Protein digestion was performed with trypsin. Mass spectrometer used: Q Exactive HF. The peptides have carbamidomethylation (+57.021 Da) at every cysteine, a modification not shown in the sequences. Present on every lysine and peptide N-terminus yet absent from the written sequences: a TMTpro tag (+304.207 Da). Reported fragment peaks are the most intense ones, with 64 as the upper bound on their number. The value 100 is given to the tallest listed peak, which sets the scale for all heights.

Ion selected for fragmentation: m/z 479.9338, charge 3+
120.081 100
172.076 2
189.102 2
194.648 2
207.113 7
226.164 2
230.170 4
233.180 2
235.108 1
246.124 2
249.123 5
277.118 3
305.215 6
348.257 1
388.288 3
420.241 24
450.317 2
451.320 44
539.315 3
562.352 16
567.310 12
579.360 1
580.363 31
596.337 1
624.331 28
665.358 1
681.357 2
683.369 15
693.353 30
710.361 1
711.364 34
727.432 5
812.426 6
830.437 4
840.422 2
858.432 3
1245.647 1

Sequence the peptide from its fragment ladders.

A precursor at m/z 479.9338 with charge 3+ means a neutral mass of 1436.780 Da.

The y-ion series, read from the C-terminus, with a start of 19.018 (water plus a proton):
y1 451.320: +432.302 = K(+304.21)
y2 580.363: +129.043 = E
y3 727.432: +147.069 = F
From the final y ion to the whole peptide (MH+): 710.35 = an unassigned stretch

Reading from the N-terminal end, the b series starts at a proton (1.007):
b1 420.241: +419.234 = D with the terminal +304.21
b2 567.310: +147.069 = F
b3 624.331: +57.021 = G
b4 711.364: +87.033 = S
b5 858.432: +147.068 = F
From the last b ion to the whole peptide (MH+ - H2O): 561.34 = a gap (could be E + K(+304.21), in either order)

The matched sequence, DFGSFEK, has a theoretical mass of 1436.780 Da.

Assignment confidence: 0.99
Fragment matches: 120.081 -> imm F, 451.320 -> y1, 711.364 -> b4, 580.363 -> y2, 693.353 -> b4-18, 624.331 -> b3, 420.241 -> b1, 562.352 -> y2-18, 683.369 -> a4, 567.310 -> b2, 207.113 -> internal-SF-28, 305.215 -> cleaved tag, 727.432 -> y3, 249.123 -> internal-FE-28, 830.437 -> a5, 858.432 -> b5, 539.315 -> a2, 277.118 -> internal-FE, 226.164 -> y1^2, 840.422 -> b5-18, 596.337 -> a3, 235.108 -> internal-SF